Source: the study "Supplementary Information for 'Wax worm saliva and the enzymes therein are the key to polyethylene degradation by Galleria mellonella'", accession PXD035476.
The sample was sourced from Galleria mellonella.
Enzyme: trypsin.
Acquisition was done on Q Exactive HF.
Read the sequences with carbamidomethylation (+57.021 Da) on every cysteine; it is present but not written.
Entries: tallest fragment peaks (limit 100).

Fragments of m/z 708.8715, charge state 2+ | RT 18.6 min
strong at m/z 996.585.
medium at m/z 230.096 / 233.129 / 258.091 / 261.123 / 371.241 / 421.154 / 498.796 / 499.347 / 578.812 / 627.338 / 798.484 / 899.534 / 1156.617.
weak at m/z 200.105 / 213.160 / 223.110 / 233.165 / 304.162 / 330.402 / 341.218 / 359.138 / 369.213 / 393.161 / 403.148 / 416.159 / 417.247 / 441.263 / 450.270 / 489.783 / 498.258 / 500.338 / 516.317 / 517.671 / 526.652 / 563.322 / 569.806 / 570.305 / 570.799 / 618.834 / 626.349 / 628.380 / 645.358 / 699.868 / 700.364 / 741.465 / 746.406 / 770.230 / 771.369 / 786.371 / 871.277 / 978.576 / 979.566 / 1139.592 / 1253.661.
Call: YPCPTGIEKPVR
How sure: 0.99
Calculated monoisotopic mass: 1415.7231 Da; Explained intensity: 87%; Cleavages seen: 8 of 11; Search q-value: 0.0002; Organism: Galleria mellonella; Measured neutral mass: 1415.728 Da
Explained peaks:
230.10 → int PC-CO
233.13 → a2
258.09 → int PC
261.12 → b2
359.14 → int CPT
369.21 → int PTGI
371.24 → y3
393.16 → a3
403.15 → b3-H2O
416.16 → int CPTG
421.15 → b3
441.26 → y8-H2O++
450.27 → y8++
498.26 → int PTGIE
498.80 → y9++
569.81 → y10-H2O++
570.31 → y10-H2O++ M+1
578.81 → y10++
626.35 → int PTGIEK
627.34 → y11++
628.38 → y5
699.87 → prec-H2O++
700.36 → prec-NH3++
741.47 → y6
798.48 → y7
899.53 → y8
978.58 → y9-H2O
979.57 → y9-NH3
996.59 → y9
1139.59 → y10-NH3
1156.62 → y10
1253.66 → y11